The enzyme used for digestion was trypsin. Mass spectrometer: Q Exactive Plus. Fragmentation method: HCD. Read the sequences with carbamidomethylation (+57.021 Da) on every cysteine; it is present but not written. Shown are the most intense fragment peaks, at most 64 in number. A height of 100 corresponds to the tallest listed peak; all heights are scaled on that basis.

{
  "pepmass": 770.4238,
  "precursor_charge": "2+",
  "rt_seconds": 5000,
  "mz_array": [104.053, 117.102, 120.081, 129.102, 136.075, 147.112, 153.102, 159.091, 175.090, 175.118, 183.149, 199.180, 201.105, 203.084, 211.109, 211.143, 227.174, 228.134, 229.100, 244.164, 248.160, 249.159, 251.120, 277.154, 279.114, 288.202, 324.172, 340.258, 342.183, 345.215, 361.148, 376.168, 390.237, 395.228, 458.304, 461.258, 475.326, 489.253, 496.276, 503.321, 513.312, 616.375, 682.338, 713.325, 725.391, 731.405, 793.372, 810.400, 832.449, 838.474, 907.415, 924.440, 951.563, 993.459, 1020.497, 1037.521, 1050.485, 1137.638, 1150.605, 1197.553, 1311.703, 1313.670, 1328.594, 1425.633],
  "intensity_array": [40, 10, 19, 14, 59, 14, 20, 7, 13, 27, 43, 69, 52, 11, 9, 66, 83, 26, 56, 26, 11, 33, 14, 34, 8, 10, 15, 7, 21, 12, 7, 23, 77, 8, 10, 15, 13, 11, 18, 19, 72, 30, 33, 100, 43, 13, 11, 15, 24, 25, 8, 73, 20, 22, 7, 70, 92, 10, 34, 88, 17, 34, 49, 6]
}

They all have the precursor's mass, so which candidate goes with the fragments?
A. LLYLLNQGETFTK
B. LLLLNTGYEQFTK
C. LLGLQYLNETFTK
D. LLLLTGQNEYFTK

A: LLYLLNQGETFTK. Totals of matched b and y ions: 13 for A, 6 for B, 6 for C and 6 for D.

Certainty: confident, 99%
Ions assigned: 147.112 -> y1 | 248.160 -> y2 | 395.228 -> y3 | 496.276 -> y4 | 682.338 -> y6 | 810.400 -> y7 | 924.440 -> y8 | 1037.521 -> y9 | 1150.605 -> y10 | 1313.670 -> y11 | 227.174 -> b2 | 390.237 -> b3 | 503.321 -> b4 | 129.102 -> y1-H2O | 793.372 -> y7-NH3 | 907.415 -> y8-NH3 | 1020.497 -> y9-NH3 | 199.180 -> a2 | 475.326 -> a4 | 120.081 -> imm F | 136.075 -> imm Y